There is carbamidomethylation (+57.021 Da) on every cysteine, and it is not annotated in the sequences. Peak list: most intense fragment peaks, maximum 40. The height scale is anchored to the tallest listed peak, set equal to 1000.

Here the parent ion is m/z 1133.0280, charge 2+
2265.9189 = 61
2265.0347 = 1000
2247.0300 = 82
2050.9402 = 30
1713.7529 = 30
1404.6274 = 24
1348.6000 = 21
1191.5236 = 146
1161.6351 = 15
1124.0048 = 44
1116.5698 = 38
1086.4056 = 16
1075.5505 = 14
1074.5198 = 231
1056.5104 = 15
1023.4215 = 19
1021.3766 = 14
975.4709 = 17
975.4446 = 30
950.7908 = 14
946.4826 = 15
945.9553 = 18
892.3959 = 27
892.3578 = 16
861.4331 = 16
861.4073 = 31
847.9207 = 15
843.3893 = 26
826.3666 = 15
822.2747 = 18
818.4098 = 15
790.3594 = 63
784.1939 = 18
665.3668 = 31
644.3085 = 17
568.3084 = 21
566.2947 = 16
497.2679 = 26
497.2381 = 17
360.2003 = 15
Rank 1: DVGATAQFAGGVPAMCDGVTQGR - strong
Modifications: only the fixed ones
Precursor mass error: +4.4 ppm
Explained intensity: 75%
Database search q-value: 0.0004
Organism: Caulobacter vibrioides
Measured neutral mass: 2264.041 Da
Residues whose order the peaks leave open: D1-V2, G3-F8, P13-A14, C16-T20, Q21-R23
Assigned peaks: 360.2003 y3, 497.2381 b6-H2O, 790.3594 b8, 843.3893 b9-H2O, 861.4073 b9, 892.3959 y8, 975.4446 b11, 1023.4215 y9, 1056.5104 b12-H2O, 1074.5198 b12, 1124.0048 parent-H2O 2+, 1191.5236 y11, 1404.6274 y14, 2050.9402 y21, 2265.0347 parent

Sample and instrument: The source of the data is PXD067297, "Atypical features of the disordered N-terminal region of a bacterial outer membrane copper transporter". Material from Caulobacter vibrioides NA1000 was analysed. Experimental condition: strain: NA1000; medium: PYE. The protease used was trypsin. The mass spectrometer used for acquisition was timsTOF Pro.